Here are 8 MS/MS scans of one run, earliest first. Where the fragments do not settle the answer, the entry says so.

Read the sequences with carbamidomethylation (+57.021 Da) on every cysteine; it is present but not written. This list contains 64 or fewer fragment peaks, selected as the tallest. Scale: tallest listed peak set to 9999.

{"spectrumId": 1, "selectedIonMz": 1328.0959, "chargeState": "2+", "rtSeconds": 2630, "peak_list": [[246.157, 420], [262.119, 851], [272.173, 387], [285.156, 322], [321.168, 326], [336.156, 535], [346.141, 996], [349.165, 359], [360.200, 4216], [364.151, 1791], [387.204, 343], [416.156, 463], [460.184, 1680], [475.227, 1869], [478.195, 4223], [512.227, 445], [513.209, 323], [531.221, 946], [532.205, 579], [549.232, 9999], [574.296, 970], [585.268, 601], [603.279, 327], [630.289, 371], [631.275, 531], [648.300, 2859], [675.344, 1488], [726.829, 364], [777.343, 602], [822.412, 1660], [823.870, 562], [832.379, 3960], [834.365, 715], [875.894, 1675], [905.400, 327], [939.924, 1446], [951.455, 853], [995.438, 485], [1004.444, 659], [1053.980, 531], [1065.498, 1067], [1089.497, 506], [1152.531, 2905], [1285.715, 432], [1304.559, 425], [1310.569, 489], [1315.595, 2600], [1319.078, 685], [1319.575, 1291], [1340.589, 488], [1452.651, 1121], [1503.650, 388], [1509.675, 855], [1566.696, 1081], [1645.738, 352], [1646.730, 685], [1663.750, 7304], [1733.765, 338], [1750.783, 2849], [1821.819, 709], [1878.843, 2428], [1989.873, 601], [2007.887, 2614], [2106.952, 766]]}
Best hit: (+27.99)-TSFNAVEGASPGGHYSNEFTVDNAR (prob. 0.80); or TS(+27.99)FNAVEGASPGGHYSNEFTVDNAR (prob. 0.05)
The fragments leave the site open.
Peaks accounted for under the best match: 549.232 [b5] | 1663.750 [y15] | 478.195 [b4] | 360.200 [y3] | 832.379 [y15++] | 1152.531 [y10] | 648.300 [b6] | 1750.783 [y16] | 2007.887 [y19] | 1315.595 [y11] | 1878.843 [y18] | 475.227 [y4] | 364.151 [b3] | 460.184 [b4-H2O] | 875.894 [y16++] | 822.412 [y7] | 675.344 [y6] | 939.924 [y18++] | 1319.575 [parent-NH3++] | 1452.651 [y12] | 1566.696 [y14] | 1065.498 [y9] | 346.141 [b3-H2O] | 574.296 [y5] | 531.221 [b5-H2O] | 1509.675 [y13] | 951.455 [y8] | 262.119 [internal FN] | 2106.952 [y20] | 834.365 [b8] | 1821.819 [y17] | 1646.730 [y15-NH3] | 1319.078 [parent-H2O++] | 1004.444 [y19++] | 777.343 [b7] | 1989.873 [y19-H2O] | 532.205 [b5-NH3] | 823.870 [y15-NH3++] | 336.156 [a3] | 1053.980 [y20++] | 631.275 [b6-NH3] | 1089.497 [b11] | 1340.589 [b14] | 995.438 [y19-H2O++] | 512.227 [internal PGGHY] | 246.157 [y2] | 1503.650 [b15] | 630.289 [b6-H2O] | 726.829 [y12++] | 349.165 [internal PGGH] | 1645.738 [y15-H2O] | 1733.765 [y16-NH3] | 905.400 [b9] | 285.156 [internal NAV]

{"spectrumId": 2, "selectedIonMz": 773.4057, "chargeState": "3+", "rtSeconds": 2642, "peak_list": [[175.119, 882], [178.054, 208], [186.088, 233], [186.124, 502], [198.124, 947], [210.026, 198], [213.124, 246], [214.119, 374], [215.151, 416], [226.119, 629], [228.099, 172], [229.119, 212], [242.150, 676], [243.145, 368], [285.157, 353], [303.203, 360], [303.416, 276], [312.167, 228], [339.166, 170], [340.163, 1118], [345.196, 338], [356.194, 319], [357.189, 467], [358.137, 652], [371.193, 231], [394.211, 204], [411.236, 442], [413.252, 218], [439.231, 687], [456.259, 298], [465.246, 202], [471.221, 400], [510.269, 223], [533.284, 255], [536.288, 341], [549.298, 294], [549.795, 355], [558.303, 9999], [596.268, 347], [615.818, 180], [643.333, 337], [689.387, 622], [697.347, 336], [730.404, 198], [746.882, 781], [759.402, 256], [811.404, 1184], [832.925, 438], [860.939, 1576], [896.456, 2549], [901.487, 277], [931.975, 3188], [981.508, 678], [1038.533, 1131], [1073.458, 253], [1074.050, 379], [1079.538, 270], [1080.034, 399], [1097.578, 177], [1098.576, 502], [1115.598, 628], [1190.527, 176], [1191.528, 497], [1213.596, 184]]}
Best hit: K(+43.01)ANVAAVEVYDPTLDRWTAR (prob. 0.75); or (+43.01)-KANVAAVEVYDPTLDRWTAR (prob. 0.15)
The fragments leave the site open.
Peaks accounted for under the best match: 558.303 [y9++] | 931.975 [y16++] | 896.456 [y15++] | 860.939 [y14++] | 811.404 [y13++] | 1038.533 [y18++] | 340.163 [b3-NH3] | 175.119 [y1] | 746.882 [y12++] | 439.231 [b4-NH3] | 981.508 [y17++] | 242.150 [internal VAA] | 226.119 [b2-NH3] | 1115.598 [y9] | 689.387 [y5] | 186.124 [internal NV-CO] | 1098.576 [y9-NH3] | 357.189 [b3] | 215.151 [a2] | 1074.050 [y19++] | 214.119 [internal NV] | 243.145 [b2] | 549.795 [y9-NH3++] | 285.157 [internal ANV] | 345.196 [y5++] | 697.347 [y11++] | 356.194 [internal ANVA] | 456.259 [b4] | 549.298 [y9-H2O++] | 533.284 [y4] | 186.088 [internal AN] | 371.193 [internal AAVE] | 510.269 [b5-NH3] | 229.119 [internal VE] | 1213.596 [y10-NH3] | 615.818 [y10++] | 1097.578 [y9-H2O]

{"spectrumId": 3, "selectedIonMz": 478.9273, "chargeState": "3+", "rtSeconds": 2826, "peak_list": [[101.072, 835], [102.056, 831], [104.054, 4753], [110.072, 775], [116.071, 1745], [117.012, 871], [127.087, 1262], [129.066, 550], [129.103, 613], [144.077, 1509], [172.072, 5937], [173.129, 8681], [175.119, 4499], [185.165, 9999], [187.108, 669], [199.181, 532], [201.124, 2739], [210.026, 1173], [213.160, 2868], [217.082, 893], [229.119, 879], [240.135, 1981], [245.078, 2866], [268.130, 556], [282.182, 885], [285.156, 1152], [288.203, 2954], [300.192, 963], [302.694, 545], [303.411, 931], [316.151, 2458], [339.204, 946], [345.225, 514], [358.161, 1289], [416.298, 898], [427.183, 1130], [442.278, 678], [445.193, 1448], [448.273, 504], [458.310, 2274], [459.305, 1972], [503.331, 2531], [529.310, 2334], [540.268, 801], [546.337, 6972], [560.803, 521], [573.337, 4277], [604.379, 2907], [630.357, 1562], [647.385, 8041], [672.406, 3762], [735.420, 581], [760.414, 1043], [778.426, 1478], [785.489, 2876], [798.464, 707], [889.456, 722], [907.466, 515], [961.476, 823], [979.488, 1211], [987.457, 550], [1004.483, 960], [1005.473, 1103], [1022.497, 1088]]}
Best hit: LVSLDEMTSK(+43.01)IR (prob. 0.90)
Peaks accounted for: 185.165 [a2] | 173.129 [internal SL-CO] | 647.385 [y5] | 546.337 [y4] | 104.054 [imm. M] | 175.119 [y1] | 288.203 [y2] | 213.160 [b2] | 245.078 [internal DE] | 201.124 [internal SL] | 316.151 [internal SLD] | 529.310 [y4-NH3] | 459.305 [y3] | 630.357 [y5-NH3] | 778.426 [y6] | 445.193 [internal SLDE] | 358.161 [internal LDE] | 1005.473 [y8-NH3] | 1022.497 [y8] | 760.414 [y6-H2O] | 300.192 [b3] | 1004.483 [y8-H2O] | 217.082 [internal DE-CO] | 282.182 [b3-H2O] | 229.119 [internal LD] | 102.056 [imm. E] | 889.456 [y7-H2O] | 442.278 [y3-NH3] | 187.108 [internal VS] | 907.466 [y7]

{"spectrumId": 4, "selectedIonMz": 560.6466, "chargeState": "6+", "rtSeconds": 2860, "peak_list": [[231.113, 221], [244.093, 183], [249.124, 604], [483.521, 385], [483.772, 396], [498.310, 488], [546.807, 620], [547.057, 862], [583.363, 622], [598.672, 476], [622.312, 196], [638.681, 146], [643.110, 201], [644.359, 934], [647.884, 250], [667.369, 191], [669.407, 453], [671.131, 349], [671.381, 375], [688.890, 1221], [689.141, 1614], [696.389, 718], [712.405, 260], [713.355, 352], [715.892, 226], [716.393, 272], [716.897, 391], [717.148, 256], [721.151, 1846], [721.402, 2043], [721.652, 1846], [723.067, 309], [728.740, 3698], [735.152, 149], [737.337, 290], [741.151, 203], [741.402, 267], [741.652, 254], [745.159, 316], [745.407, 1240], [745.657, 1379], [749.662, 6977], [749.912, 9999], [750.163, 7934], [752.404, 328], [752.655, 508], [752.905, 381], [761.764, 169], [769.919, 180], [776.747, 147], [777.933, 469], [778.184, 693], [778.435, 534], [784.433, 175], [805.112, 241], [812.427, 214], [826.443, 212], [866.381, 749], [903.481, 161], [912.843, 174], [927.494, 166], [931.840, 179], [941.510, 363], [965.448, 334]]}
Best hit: FTINEALREVPGVHVRDEEGLGIRPNIGIR as its M+2 isotope (prob. 0.90)
Peaks accounted for: 728.740 [y20+++] | 644.359 [y17+++] | 696.389 [y19+++] | 583.363 [y11++] | 249.124 [b2] | 498.310 [y9++] | 598.672 [y16+++] | 669.407 [y6] | 712.405 [y13++] | 647.884 [y12++] | 231.113 [b2-H2O] | 769.919 [y14++] | 761.764 [y21+++]

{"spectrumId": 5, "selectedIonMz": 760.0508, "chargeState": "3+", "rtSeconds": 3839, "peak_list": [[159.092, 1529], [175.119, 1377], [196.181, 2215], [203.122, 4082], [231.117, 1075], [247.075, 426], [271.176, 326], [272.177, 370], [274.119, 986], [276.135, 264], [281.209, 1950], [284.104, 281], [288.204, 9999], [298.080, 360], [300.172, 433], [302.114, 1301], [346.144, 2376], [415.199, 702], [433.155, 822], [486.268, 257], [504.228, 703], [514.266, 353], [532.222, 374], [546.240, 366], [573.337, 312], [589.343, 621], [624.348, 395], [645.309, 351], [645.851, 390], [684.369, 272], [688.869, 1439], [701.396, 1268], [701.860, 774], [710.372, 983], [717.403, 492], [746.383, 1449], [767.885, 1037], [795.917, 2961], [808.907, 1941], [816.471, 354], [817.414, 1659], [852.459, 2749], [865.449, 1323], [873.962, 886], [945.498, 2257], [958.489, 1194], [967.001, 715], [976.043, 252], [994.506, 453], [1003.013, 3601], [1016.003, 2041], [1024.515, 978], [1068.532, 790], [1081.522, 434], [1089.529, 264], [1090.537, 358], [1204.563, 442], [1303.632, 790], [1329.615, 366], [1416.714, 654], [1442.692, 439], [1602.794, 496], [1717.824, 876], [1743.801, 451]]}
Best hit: VMDWLVDEFK(+43.01)RDQGIDLR (prob. 0.75)
Peaks accounted for: 288.204 [y2] | 203.122 [a2] | 346.144 [b3] | 1016.003 [y16-NH3++] | 808.907 [y13-NH3++] | 817.414 [y13++] | 159.092 [imm. W] | 175.119 [y1] | 865.449 [y14-NH3++] | 302.114 [internal DW] | 701.396 [y6] | 958.489 [y15-NH3++] | 231.117 [b2] | 767.885 [y12++] | 274.119 [internal DW-CO] | 710.372 [y11++] | 1024.515 [y16++] | 873.962 [y14++] | 433.155 [internal MDW] | 701.860 [y11-NH3++] | 967.001 [y15++] | 504.228 [a4] | 415.199 [internal DWL] | 1081.522 [y17-NH3++] | 300.172 [internal WL] | 247.075 [internal MD] | 645.851 [y10++] | 532.222 [b4] | 272.177 [internal WL-CO] | 546.240 [internal MDWL] | 514.266 [internal DWLV] | 645.309 [b5] | 271.176 [y2-NH3] | 573.337 [y5] | 684.369 [y6-NH3]

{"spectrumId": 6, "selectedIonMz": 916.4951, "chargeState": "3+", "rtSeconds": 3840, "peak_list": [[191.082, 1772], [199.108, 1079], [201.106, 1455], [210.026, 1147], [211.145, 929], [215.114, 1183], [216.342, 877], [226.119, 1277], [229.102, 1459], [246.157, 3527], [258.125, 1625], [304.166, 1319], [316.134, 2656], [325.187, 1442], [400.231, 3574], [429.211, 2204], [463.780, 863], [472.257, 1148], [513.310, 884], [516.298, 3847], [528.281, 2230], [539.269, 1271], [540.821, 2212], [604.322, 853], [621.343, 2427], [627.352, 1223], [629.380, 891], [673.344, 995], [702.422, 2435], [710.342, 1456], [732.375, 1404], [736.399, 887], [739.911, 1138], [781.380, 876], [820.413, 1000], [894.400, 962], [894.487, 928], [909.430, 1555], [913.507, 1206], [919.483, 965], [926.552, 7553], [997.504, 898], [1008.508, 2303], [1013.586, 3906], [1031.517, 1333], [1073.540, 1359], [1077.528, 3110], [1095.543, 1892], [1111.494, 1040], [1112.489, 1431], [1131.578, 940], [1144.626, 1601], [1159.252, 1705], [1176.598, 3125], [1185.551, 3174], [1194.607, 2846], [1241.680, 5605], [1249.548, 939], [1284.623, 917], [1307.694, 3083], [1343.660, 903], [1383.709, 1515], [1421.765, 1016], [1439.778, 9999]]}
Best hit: AWFPHAAQVSVIPTPMSPSLIPMIR as its M+1 isotope (prob. 0.99)
Peaks accounted for: 1439.778 [y13] | 926.552 [y8] | 1241.680 [y11] | 1013.586 [y9] | 516.298 [y4] | 1176.598 [b11-H2O] | 1077.528 [b10-H2O] | 1307.694 [b12] | 1194.607 [b11] | 316.134 [internal PMS] | 621.343 [y11++] | 1008.508 [b9] | 1095.543 [b10] | 258.125 [b2] | 1144.626 [y10] | 229.102 [internal PM] | 710.342 [b6] | 201.106 [internal PM-CO] | 539.269 [b10-H2O++] | 199.108 [internal PT] | 1421.765 [y13-H2O] | 211.145 [internal IP] | 629.380 [y5] | 781.380 [b7] | 463.780 [y8++] | 604.322 [internal PHAAQV]

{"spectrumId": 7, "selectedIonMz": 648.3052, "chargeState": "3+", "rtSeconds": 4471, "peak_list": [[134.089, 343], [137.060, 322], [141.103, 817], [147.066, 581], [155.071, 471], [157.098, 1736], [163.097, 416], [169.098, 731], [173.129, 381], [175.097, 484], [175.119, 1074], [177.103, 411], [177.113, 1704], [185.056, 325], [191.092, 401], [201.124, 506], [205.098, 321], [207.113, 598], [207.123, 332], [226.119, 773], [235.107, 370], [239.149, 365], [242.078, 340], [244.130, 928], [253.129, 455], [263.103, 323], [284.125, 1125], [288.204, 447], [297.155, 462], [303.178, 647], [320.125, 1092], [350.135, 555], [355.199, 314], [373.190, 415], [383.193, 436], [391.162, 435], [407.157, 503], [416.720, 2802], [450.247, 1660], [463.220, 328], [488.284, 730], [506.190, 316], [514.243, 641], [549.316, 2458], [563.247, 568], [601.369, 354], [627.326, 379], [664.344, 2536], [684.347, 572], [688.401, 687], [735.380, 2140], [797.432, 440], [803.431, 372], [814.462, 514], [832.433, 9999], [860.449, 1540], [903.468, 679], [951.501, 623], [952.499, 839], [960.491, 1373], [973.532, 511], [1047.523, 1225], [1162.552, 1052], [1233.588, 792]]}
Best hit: (+43.01)-LSFDGFADSGAPADVFGAR (prob. 0.85)
Peaks accounted for: 832.433 [y8] | 416.720 [y8++] | 664.344 [y6] | 549.316 [y5] | 735.380 [y7] | 157.098 [b1] | 450.247 [y4] | 960.491 [y10] | 1047.523 [y11] | 284.125 [internal PAD] | 320.125 [internal FDG] | 175.119 [y1] | 1162.552 [y12] | 244.130 [b2] | 141.103 [internal AP-CO] | 1233.588 [y13] | 226.119 [b2-H2O] | 169.098 [internal AP] | 903.468 [y9] | 303.178 [y3] | 207.113 [internal SF-CO] | 563.247 [b5] | 350.135 [internal SFD] | 407.157 [internal SFDG] | 297.155 [internal GAPA] | 383.193 [internal PADV] | 391.162 [internal DGFA] | 373.190 [b3-H2O] | 177.103 [internal GF-CO] | 235.107 [internal SF] | 263.103 [internal FD] | 205.098 [internal GF]

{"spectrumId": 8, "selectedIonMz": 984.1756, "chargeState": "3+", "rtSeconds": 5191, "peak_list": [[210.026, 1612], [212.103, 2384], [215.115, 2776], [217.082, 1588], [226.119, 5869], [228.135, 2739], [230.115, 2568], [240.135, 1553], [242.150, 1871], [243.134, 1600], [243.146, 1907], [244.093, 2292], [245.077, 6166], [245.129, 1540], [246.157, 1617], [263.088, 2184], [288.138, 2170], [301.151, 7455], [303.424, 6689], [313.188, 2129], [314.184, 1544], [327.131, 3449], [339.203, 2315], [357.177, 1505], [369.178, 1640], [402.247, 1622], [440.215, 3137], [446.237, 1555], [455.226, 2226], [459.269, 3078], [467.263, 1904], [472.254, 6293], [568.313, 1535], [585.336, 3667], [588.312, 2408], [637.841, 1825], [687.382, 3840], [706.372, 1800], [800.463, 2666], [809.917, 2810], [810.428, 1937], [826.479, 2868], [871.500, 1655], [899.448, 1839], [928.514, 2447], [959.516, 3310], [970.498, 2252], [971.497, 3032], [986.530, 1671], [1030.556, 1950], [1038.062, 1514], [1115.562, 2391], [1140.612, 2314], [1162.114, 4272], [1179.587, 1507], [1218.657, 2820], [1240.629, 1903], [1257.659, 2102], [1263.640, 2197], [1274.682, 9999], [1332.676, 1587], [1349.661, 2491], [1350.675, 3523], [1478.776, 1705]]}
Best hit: MSVAKIIEISSESPKSFEDAIVEGINR as its M+1 isotope (prob. 0.90)
Peaks accounted for: 687.382 [y6] | 1350.675 [y12 isotope] | 459.269 [y4] | 800.463 [y7] | 1349.661 [y12] | 588.312 [y5] | 1115.562 [y10] | 986.530 [y9] | 871.500 [y8] | 402.247 [y3]

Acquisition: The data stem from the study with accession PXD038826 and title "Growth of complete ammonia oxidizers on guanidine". The sample was taken from Candidatus Nitrospira inopinata. Proteins were digested with trypsin. Instrument and fragmentation method: Q Exactive HF, HCD.